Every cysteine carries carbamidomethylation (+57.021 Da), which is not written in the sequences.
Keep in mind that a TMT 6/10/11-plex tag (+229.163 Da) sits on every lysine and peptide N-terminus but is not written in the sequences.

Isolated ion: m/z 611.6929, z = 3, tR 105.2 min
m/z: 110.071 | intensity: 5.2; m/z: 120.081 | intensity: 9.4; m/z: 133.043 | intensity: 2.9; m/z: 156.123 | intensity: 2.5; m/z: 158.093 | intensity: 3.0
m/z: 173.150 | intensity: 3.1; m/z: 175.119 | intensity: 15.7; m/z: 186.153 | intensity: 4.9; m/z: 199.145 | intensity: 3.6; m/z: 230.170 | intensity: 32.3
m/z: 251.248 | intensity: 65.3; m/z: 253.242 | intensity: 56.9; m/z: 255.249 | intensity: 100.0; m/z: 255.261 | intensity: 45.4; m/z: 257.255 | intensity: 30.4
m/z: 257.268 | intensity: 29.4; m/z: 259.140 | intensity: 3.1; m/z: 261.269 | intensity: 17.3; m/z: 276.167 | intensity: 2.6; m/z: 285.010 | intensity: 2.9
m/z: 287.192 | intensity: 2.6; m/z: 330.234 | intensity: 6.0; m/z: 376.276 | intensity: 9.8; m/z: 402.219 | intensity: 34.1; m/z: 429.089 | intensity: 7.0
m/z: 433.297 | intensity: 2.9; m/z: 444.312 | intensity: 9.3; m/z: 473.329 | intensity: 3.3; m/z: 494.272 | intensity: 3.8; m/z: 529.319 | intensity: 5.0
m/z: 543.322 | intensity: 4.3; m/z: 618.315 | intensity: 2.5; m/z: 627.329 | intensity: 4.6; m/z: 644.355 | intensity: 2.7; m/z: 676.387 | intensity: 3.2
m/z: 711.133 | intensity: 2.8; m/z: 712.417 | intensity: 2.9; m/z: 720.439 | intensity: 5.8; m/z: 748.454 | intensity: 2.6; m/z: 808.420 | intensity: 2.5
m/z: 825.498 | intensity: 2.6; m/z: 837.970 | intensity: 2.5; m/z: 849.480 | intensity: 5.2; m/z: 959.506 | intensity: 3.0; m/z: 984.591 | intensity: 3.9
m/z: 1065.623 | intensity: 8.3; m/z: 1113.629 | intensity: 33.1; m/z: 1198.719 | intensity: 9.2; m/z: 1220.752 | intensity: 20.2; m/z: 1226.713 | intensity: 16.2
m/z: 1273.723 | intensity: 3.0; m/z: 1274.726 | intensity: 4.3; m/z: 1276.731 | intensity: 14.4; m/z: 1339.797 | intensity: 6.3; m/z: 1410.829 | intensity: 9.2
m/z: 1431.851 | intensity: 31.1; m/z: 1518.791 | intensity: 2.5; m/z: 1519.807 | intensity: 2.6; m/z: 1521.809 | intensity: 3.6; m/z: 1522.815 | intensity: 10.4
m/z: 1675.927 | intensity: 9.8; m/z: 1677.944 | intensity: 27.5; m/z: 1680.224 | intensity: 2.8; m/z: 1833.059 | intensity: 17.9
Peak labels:
- 175.119: y1 +R
- 276.167: y2 +T
- 494.272: y4 +AF
- 720.439: y6 +II
- 849.480: y7 +E
- 1431.851: y10 +PQK
- 287.192: b1 +G
- 402.219: b2 +D
- 627.329: b4 +PQ
- 984.591: b5 +K
- 1113.629: b6 +E
- 1226.713: b7 +I
- 1339.797: b8 +I
- 1410.829: b9 +A
- 158.093: y1-NH3
- 259.140: y2-NH3
- 1198.719: a7
- 1833.059: precursor
- 712.417: internal PQKE
- 825.498: internal PQKEI
- 120.081: immonium F
- 230.170: whole tag
Match: GDPQKEIIAFTR
Confidence in the match: 99%
Modifications: only the fixed ones; Elemental formula: C77[13C]8H139N19[15N]2O23; Intensity explained: 32%; Protein: Basic leucine zipper and W2 domains 1a (A0A3Q2DK10); Order not fixed by the main ion series: P3-Q4

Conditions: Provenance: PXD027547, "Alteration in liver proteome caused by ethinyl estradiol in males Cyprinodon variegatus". Taxonomy: Cyprinodon variegatus. Recorded for this sample: run type: fraction series; material: liver; sex: male; TMT mix: 5 ethinyl estradiol 100 ng/L pools and 5 solvent control (DMSO) pools; time: 7 days exposure. Proteins were digested with trypsin. The measurements were made on LTQ Orbitrap Elite.